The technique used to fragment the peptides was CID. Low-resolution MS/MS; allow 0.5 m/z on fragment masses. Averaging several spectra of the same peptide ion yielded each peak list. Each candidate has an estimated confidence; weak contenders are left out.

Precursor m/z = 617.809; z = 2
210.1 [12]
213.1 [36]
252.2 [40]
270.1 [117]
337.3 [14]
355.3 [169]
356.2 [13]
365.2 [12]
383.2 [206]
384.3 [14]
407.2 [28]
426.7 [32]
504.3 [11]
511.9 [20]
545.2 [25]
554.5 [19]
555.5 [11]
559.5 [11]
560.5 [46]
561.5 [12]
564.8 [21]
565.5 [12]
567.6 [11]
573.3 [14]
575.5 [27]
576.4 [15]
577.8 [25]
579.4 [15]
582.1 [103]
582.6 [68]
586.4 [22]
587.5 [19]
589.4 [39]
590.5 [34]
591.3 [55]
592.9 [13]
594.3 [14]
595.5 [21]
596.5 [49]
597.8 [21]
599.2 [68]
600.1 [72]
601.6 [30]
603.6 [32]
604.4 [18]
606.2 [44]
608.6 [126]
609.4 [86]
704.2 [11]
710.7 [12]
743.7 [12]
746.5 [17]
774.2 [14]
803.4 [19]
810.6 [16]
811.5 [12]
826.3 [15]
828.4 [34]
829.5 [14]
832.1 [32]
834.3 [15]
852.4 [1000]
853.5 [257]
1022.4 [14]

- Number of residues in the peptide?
  The peptide is 11 residues long.

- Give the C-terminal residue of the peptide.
  Residue: lysine (K).

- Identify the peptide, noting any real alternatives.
  1. DPGIPNSFPYK (99%)

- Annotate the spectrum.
  407.2 is y3; 852.4 is y7; 426.7 is y7^2; 511.9 is y9^2; 560.5 is y10^2; 213.1 is b2; 270.1 is b3; 383.2 is b4; 828.4 is b8; 252.2 is b3-18; 355.3 is a4; 608.6 is precursor-18^2; 384.3 is b4 isotope; 829.5 is b8 isotope; 853.5 is y7 isotope

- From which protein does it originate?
  GTPase grn1 (grn1, O74791), residues 47 to 57.

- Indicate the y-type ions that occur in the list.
  y3, y7, y9 and y10.

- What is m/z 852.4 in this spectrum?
  For m/z 852.4, the assignment is y7: the last 7 residues (PNSFPYK), charge 1+.

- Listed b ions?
  b2, b3, b4 and b8.